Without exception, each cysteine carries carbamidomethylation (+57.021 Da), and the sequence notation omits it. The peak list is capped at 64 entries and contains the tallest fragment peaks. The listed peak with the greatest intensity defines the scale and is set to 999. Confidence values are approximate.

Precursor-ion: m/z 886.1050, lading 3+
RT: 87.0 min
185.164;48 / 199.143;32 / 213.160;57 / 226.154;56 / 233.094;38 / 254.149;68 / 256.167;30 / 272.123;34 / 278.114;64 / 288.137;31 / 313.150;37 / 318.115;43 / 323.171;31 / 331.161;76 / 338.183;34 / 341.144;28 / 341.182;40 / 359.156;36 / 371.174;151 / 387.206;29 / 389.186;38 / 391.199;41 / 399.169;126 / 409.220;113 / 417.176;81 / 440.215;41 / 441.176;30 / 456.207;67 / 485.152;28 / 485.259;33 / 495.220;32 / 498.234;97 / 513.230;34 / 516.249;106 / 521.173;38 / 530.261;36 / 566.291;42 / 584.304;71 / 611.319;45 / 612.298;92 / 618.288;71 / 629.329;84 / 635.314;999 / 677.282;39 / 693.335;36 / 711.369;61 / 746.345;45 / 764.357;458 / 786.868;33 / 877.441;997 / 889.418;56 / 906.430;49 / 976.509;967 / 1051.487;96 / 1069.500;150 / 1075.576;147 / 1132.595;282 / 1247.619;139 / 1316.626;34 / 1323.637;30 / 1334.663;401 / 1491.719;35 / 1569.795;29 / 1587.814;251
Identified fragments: 185.164 = internal-VI-CO | 199.143 = internal-VV | 213.160 = internal-VI | 233.094 = a2 | 254.149 = internal-PGV | 256.167 = internal-GVV | 272.123 = internal-N[Deamidated]GV | 278.114 = internal-YN | 288.137 = internal-MGV | 318.115 = b3 | 338.183 = y2 | 341.182 = internal-PGVS | 359.156 = internal-GVSN[Deamidated] | 387.206 = internal-MGVV | 389.186 = a4 | 391.199 = internal-IYN | 399.169 = b4-H2O | 409.220 = y3 | 417.176 = b4 | 441.176 = internal-YNY | 456.207 = internal-PGVSN[Deamidated] | 498.234 = b5-H2O | 513.230 = internal-PGVSN[Deamidated]G | 516.249 = b5 | 611.319 = b6-H2O | 618.288 = y5-NH3 | 629.329 = b6 | 635.314 = y5 | 746.345 = y6-H2O | 764.357 = y6 | 877.441 = y7 | 889.418 = b8-NH3 | 906.430 = b8 | 976.509 = y8 | 1051.487 = b9-H2O | 1069.500 = b9 | 1075.576 = y9 | 1132.595 = y10 | 1247.619 = y11 | 1316.626 = y12-H2O | 1334.663 = y12 | 1569.795 = y15-H2O | 1587.814 = y15
Peptide: EMGVVIYNYPGVSN[Deamidated]GVVLEPEAYR (confident)
Modifications: deamidation on N14; Precursor mass error: +1.5 ppm; Bond coverage: 16 of 23; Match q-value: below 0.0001; Source protein: Aldolase (SMACR_07611, A0A8S9A0F1); Location: 155-178; Organism: Sordaria macrospora; Observed mass: 2655.293 Da

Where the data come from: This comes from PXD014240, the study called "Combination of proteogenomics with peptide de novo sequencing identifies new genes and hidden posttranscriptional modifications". This one is from Sordaria macrospora. Proteins were subjected to digestion with trypsin.